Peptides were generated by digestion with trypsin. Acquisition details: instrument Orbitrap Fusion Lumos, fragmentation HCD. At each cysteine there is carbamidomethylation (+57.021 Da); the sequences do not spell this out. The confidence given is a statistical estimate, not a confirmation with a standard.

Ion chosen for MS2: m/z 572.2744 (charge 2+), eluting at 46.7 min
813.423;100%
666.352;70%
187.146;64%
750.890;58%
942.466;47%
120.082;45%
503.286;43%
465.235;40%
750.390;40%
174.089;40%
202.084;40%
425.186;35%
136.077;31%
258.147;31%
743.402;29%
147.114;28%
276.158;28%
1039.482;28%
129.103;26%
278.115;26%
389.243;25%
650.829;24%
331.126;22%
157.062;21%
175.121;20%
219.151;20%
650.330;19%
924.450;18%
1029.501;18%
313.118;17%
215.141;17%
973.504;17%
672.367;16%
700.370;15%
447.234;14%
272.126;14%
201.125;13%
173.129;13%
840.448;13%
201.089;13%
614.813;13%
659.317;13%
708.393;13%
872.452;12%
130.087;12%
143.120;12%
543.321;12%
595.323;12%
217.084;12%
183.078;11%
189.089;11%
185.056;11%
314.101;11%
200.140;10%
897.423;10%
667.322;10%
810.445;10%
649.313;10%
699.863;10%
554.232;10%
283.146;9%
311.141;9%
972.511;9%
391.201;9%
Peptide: NSEFYNIEK
Confidence: 99%
Modified residues: none
Formula: C51H74N12O18
Precursor mass error: +8.6 ppm
Backbone bonds with an ion: 8 of 8
Observed mass: 1142.534 Da
Ions assigned: 147.114 [y1], 276.158 [y2], 389.243 [y3], 503.286 [y4], 666.352 [y5], 813.423 [y6], 942.466 [y7], 1029.501 [y8], 202.084 [b2], 331.126 [b3], 129.103 [y1-H2O], 130.087 [y1-NH3], 258.147 [y2-H2O], 924.450 [y7-H2O], 185.056 [b2-NH3], 313.118 [b3-H2O], 314.101 [b3-NH3], 174.089 [a2], 189.089 [internal SE-CO], 217.084 [internal SE], 278.115 [internal YN], 283.146 [internal FY-CO], 311.141 [internal FY], 391.201 [internal YNI], 425.186 [internal FYN], 554.232 [internal EFYN], 120.082 [immonium F], 136.077 [immonium Y]